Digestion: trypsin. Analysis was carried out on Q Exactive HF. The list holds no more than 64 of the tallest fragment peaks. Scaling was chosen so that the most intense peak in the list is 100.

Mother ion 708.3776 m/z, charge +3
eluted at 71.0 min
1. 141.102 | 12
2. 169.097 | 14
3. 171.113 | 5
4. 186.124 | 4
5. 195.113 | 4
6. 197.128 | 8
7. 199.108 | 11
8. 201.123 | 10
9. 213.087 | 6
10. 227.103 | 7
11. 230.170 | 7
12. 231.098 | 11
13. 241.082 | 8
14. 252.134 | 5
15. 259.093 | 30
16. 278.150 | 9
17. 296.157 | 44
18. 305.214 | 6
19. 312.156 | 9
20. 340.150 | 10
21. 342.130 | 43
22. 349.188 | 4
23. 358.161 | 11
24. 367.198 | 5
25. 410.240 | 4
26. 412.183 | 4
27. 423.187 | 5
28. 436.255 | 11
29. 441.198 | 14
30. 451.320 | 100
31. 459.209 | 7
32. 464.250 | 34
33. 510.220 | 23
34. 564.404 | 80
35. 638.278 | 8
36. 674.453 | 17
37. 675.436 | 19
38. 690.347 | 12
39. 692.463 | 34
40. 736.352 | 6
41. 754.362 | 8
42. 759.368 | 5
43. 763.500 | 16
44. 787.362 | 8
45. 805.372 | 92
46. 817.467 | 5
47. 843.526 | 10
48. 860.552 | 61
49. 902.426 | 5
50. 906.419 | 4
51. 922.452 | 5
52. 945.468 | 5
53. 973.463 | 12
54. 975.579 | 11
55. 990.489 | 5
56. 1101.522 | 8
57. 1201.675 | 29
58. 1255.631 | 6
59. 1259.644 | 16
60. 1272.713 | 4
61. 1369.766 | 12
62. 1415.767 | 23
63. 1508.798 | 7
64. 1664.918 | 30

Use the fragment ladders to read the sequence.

The precursor at m/z 708.3776 with charge 3+ has a neutral mass of 2122.111 Da.

Take water plus a proton (19.018) as the start and read the y series from the C-terminus:
y1 451.320: +432.302 = K(+304.21)
y2 564.404: +113.084 = L/I
y3 692.463: +128.059 = Q
y4 763.500: +71.037 = A
y5 860.552: +97.052 = P
y6 975.579: +115.027 = D
y8 1201.675: +226.096 = a gap (could be E + P, in either order)
y9 1272.713: +71.038 = A
y10 1369.766: +97.053 = P
y ion 1664.918: +295.152 = a gap (residues unknown)
MH+ minus the last y ion: 458.20 = a gap (residues unknown)

b ladder, starting at 1.007 for a proton, read from the N-terminus:
b2 259.093: +258.086 = a mass that would fit E + E
b3 358.161: +99.068 = V
b4 459.209: +101.048 = T
b ion 754.362: +295.153 = a gap (residues unknown)
b ion 922.452: +168.090 = a gap (could be A + P, in either order)

Result: (258.086 Da)VT(295.153 Da)PA(226.096 Da)DPAQLK[TMTpro], incomplete where a mass is shown. Leu and Ile weigh the same, so both are written L.

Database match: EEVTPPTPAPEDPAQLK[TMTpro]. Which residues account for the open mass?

EE weighs 258.085, for the gap of 258.086.
PPT weighs 295.153, for the gap of 295.153.
PE weighs 226.095, for the gap of 226.096.
The peptide's calculated mass is 2122.112 Da.

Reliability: high
What each peak is: 141.10 is internal PA-CO, 169.10 is internal PA, 171.11 is internal TP-CO, 195.11 is internal PP, 199.11 is internal TP, 201.12 is internal VT, 213.09 is internal DP, 227.10 is internal PE, 231.10 is a2, 241.08 is b2-H2O, 259.09 is b2, 305.21 is whole tag, 340.15 is b3-H2O, 342.13 is internal PED, 358.16 is b3, 367.20 is internal PTPA, 410.24 is internal PAQL, 412.18 is internal DPAQ, 441.20 is b4-H2O, 451.32 is y1, 459.21 is b4, 464.25 is internal PPTPA, 510.22 is internal PAPED, 564.40 is y2, 638.28 is internal PEDPAQ, 674.45 is y3-H2O, 675.44 is y3-NH3, 692.46 is y3, 736.35 is b7-H2O, 754.36 is b7, 763.50 is y4, 843.53 is y5-NH3, 860.55 is y5, 922.45 is b9, 975.58 is y6, 1201.68 is y8, 1272.71 is y9, 1369.77 is y10, 1664.92 is y13